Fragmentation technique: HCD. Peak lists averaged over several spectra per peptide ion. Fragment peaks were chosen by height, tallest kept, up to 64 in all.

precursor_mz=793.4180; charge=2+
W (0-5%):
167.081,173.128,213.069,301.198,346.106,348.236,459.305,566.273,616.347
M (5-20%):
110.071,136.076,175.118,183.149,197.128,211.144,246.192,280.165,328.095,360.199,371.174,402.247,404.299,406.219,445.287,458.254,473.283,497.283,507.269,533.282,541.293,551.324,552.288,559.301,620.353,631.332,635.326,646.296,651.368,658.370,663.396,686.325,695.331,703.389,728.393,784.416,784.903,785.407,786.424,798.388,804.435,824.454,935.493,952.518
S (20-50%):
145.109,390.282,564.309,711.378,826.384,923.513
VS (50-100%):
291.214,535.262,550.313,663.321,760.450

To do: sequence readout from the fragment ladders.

The precursor appears at m/z 793.4180 with charge 2+; its neutral mass is 1584.821 Da.

y ions in order from the C-terminus, measured from water plus a proton (19.018):
y1 291.214: +272.196 = K(+144.10)
y2 390.282: +99.068 = V
y(n) 550.313: +160.031 = perhaps C + G (order unknown)
y(n) 663.396: +113.083 = L/I
y(n) 760.450: +97.054 = P
y(n) 923.513: +163.063 = Y
Intact peptide (MH+) less the final y ion: 662.32 = a stretch that the mass alone does not identify

b series, N-terminal end first, starting from the mass of a proton (1.007):
b2 406.219: +405.212 = perhaps F + N, after taking off the terminal +144.10 (order unknown)
b3 535.262: +129.043 = E
b4 663.321: +128.059 = Q
b5 826.384: +163.063 = Y

The steps fix [405.212]EQYPL[160.031]VK[+144.1021], where a mass stands for residues that they leave open. Leu and Ile weigh the same, so both are written L.

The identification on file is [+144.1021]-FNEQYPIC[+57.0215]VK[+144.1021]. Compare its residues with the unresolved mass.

The gap of 405.212 is [+144.1021]-FN, calculated 405.213.
The gap of 160.031 is C[+57.0215], calculated 160.031.
The peptide's calculated mass is 1584.821 Da.

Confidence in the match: confident, 99%
Matched peaks: y5 760.450, y1 291.214, b4 663.321, y3 550.313, b3 535.262, b5 826.384, y2 390.282, cleaved tag 145.109, y6 923.513, a3 507.269, a4 635.326, imm. Y 136.076, b2 406.219, y3 isotope 551.324, y4 663.396, a5 798.388, prec-NH3++ isotope 785.407, internal PI-CO 183.149, y3-NH3 533.282, prec-NH3++ 784.903, prec-H2O++ 784.416, b4-NH3 646.296, internal PI 211.144, internal PIC[+57.0215] 371.174